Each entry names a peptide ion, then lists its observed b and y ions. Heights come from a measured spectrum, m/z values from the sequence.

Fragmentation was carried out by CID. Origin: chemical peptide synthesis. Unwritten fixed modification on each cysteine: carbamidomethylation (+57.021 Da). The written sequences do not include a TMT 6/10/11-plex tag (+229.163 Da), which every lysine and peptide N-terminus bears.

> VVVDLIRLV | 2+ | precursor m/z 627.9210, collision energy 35
	{231.170, 19} "y2"
	{329.239, 213} "b1"
	{387.271, 28} "y3"
	{428.307, 157} "b2"
	{500.355, 37} "y4"
	{512.839, 546} "b7++"
	{527.375, 139} "b3"
	{569.381, 176} "b8++"
	{613.440, 999} "y5"
	{642.402, 925} "b4"
	{728.466, 92} "y6"
	{755.486, 240} "b5"
	{827.535, 148} "y7"
	{868.570, 102} "b6"
	{926.603, 324} "y8"

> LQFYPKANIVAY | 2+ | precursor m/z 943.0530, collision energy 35
	{343.254, 30} "b1"
	{471.313, 80} "b2"
	{618.381, 170} "b3"
	{653.900, 40} "b7++"
	{710.921, 300} "b8++"
	{767.463, 649} "b9++"
	{781.445, 150} "b4"
	{816.997, 999} "b10++"
	{852.516, 509} "b11++"
	{1104.661, 200} "y8"
	{1235.755, 10} "b6"
	{1267.725, 70} "y9"
	{1306.792, 10} "b7"
	{1414.793, 40} "y10"
	{1542.852, 40} "y11"

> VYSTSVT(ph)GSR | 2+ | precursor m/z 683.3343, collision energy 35
	{262.151, 20} "y2"
	{319.172, 999} "y3"
	{329.239, 250} "b1"
	{343.647, 10} "y6++"
	{394.171, 10} "y7++"
	{492.302, 100} "b2"
	{500.186, 20} "y4"
	{519.219, 110} "y9++"
	{579.334, 90} "b3"
	{599.255, 50} "y5"
	{767.414, 60} "b5"
	{787.335, 70} "y7"
	{866.482, 130} "b6"
	{874.367, 90} "y8"
	{1037.430, 180} "y9"
	{1047.496, 40} "b7"
	{1191.550, 40} "b9"

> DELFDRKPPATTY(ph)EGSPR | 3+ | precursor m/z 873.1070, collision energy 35
	{272.172, 90} "y2"
	{273.138, 40} "y5++"
	{345.197, 260} "b1"
	{359.204, 20} "y3"
	{416.225, 200} "y4"
	{474.240, 140} "b2"
	{495.700, 50} "y8++"
	{503.264, 20} "b6++"
	{531.219, 10} "y9++"
	{545.268, 20} "y5"
	{579.745, 30} "y10++"
	{587.324, 70} "b3"
	{628.271, 30} "y11++"
	{681.893, 719} "b7++"
	{730.419, 50} "b8++"
	{734.392, 90} "b4"
	{778.945, 60} "b9++"
	{788.297, 110} "y6"
	{806.900, 90} "y12++"
	{814.464, 190} "b10++"
	{849.419, 999} "b5"
	{864.988, 60} "b11++"
	{884.951, 749} "y13++"
	{889.345, 40} "y7"
	{915.512, 30} "b12++"
	{942.464, 40} "y14++"
	{990.393, 70} "y8"
	{1005.520, 100} "b6"
	{1015.999, 50} "y15++"
	{1037.027, 30} "b13++"
	{1061.430, 150} "y9"
	{1072.541, 160} "y16++"
	{1101.548, 270} "b14++"
	{1130.059, 60} "b15++"
	{1137.062, 250} "y17++"
	{1158.483, 100} "y10"
	{1173.575, 260} "b16++"
	{1222.101, 110} "b17++"
	{1255.535, 350} "y11"
	{1362.778, 70} "b7"

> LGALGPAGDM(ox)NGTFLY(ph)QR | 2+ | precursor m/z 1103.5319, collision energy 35
	{343.254, 60} "b1"
	{400.276, 110} "b2"
	{471.313, 250} "b3"
	{546.207, 100} "y3"
	{584.397, 360} "b4"
	{641.418, 250} "b5"
	{659.291, 90} "y4"
	{734.800, 10} "y12++"
	{738.471, 20} "b6"
	{806.360, 130} "y5"
	{809.508, 160} "b7"
	{811.837, 20} "y14++"
	{866.530, 60} "b8"
	{868.379, 20} "y15++"
	{903.898, 10} "y16++"
	{907.407, 60} "y6"
	{932.408, 30} "y17++"
	{964.429, 140} "y7"
	{981.557, 999} "b9"
	{1078.472, 80} "y8"
	{1128.592, 50} "b10"
	{1225.507, 430} "y9"
	{1242.635, 80} "b11"
	{1299.656, 50} "b12"
	{1340.534, 30} "y10"
	{1397.556, 100} "y11"
	{1400.704, 80} "b13"
	{1468.593, 40} "y12"
	{1547.773, 80} "b14"
	{1565.645, 120} "y13"
	{1622.667, 150} "y14"
	{1660.857, 60} "b15"
	{1735.751, 60} "y15"
	{1806.788, 10} "y16"
	{1863.810, 50} "y17"
	{1903.886, 20} "b16"

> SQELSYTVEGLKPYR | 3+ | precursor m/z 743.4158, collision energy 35
	{435.235, 333} "y3"
	{481.803, 833} "y6++"
	{546.324, 333} "y7++"
	{574.303, 333} "b3"
	{687.387, 166} "b4"
	{771.430, 166} "y11++"
	{774.419, 166} "b5"
	{827.972, 333} "y12++"
	{897.506, 999} "b12++"
	{962.598, 166} "y6"
	{1027.564, 500} "b14++"
	{1038.531, 666} "b7"
	{1091.641, 166} "y7"
	{1266.641, 333} "b9"

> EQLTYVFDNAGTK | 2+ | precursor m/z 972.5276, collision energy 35
	{359.213, 140} "b1"
	{376.276, 160} "y1"
	{477.323, 80} "y2"
	{487.271, 300} "b2"
	{534.345, 210} "y3"
	{600.355, 250} "b3"
	{605.382, 150} "y4"
	{672.854, 20} "y10++"
	{701.403, 410} "b4"
	{719.425, 999} "y5"
	{793.425, 20} "y12++"
	{834.452, 270} "y6"
	{864.466, 579} "b5"
	{981.520, 330} "y7"
	{1080.589, 360} "y8"
	{1110.603, 170} "b7"
	{1225.630, 839} "b8"
	{1243.652, 320} "y9"
	{1339.673, 100} "b9"
	{1344.700, 290} "y10"
	{1410.710, 100} "b10"
	{1457.784, 120} "y11"
	{1467.732, 40} "b11"
	{1568.779, 80} "b12"
	{1585.842, 80} "y12"

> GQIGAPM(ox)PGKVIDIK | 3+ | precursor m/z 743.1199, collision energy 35
	{287.192, 42} "b1"
	{376.276, 153} "y1"
	{415.250, 153} "b2"
	{489.360, 971} "y2"
	{528.334, 139} "b3"
	{585.356, 125} "b4"
	{587.402, 55} "y6++"
	{604.387, 153} "y3"
	{615.913, 14} "y7++"
	{656.393, 416} "b5"
	{664.439, 416} "y8++"
	{706.410, 222} "b10++"
	{717.471, 180} "y4"
	{753.446, 55} "b6"
	{755.944, 139} "b11++"
	{786.483, 166} "y10++"
	{812.486, 111} "b12++"
	{816.539, 139} "y5"
	{822.002, 28} "y11++"
	{850.513, 166} "y12++"
	{870.000, 999} "b13++"
	{900.481, 83} "b7"
	{907.055, 42} "y13++"
	{926.542, 83} "b14++"
	{971.084, 14} "y14++"
	{1173.797, 14} "y6"
	{1327.871, 42} "y8"

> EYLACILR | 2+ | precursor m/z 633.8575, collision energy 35
	{288.203, 40} "y2"
	{359.213, 390} "b1"
	{401.287, 90} "y3"
	{522.276, 490} "b2"
	{561.318, 110} "y4"
	{635.360, 80} "b3"
	{706.397, 569} "b4"
	{745.439, 340} "y6"
	{866.428, 999} "b5"
	{908.502, 959} "y7"
	{979.512, 779} "b6"
	{1092.596, 529} "b7"

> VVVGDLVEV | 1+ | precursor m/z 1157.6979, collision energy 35
	{329.239, 30} "b1"
	{428.307, 150} "b2"
	{527.375, 190} "b3"
	{584.397, 60} "b4"
	{699.424, 879} "b5"
	{812.508, 619} "b6"
	{829.467, 20} "y8"
	{911.576, 999} "b7"
	{1040.619, 819} "b8"

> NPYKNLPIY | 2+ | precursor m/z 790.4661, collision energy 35
	{344.213, 80} "b1"
	{392.218, 40} "y3"
	{481.297, 40} "b4++"
	{538.319, 240} "b5++"
	{594.861, 539} "b6++"
	{604.329, 20} "b3"
	{618.863, 999} "y8++"
	{619.345, 50} "y5"
	{643.387, 100} "b7++"
	{699.929, 420} "b8++"
	{961.587, 20} "b4"
	{976.603, 20} "y6"
	{1075.630, 40} "b5"
	{1188.714, 130} "b6"
	{1236.719, 110} "y8"

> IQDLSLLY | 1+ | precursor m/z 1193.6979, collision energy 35
	{343.254, 20} "b1"
	{471.313, 50} "b2"
	{586.340, 410} "b3"
	{699.424, 210} "b4"
	{786.456, 390} "b5"
	{899.540, 689} "b6"
	{1012.624, 999} "b7"

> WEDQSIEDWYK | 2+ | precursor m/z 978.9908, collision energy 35
	{376.276, 190} "y1"
	{416.250, 80} "b1"
	{539.339, 130} "y2"
	{545.292, 150} "b2"
	{660.319, 829} "b3"
	{725.418, 999} "y3"
	{788.378, 140} "b4"
	{840.445, 200} "y4"
	{875.410, 160} "b5"
	{969.488, 90} "y5"
	{988.494, 70} "b6"
	{1082.572, 80} "y6"
	{1117.536, 160} "b7"
	{1169.604, 150} "y7"
	{1232.563, 889} "b8"
	{1297.663, 260} "y8"
	{1412.690, 110} "y9"
	{1418.643, 80} "b9"
	{1541.732, 70} "y10"
	{1581.706, 90} "b10"

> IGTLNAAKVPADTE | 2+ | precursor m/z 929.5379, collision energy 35
	{343.254, 30} "b1"
	{400.276, 20} "b2"
	{501.323, 30} "b3"
	{532.225, 70} "y5"
	{614.407, 360} "b4"
	{631.293, 30} "y6"
	{663.929, 430} "b9++"
	{712.456, 20} "b10++"
	{728.450, 50} "b5"
	{729.904, 20} "y12++"
	{747.974, 90} "b11++"
	{799.488, 60} "b6"
	{805.488, 999} "b12++"
	{856.011, 90} "b13++"
	{870.525, 70} "b7"
	{988.551, 40} "y7"
	{1059.588, 40} "y8"
	{1130.625, 30} "y9"
	{1227.782, 80} "b8"
	{1244.668, 40} "y10"
	{1326.851, 140} "b9"
	{1357.752, 10} "y11"
	{1515.822, 30} "y13"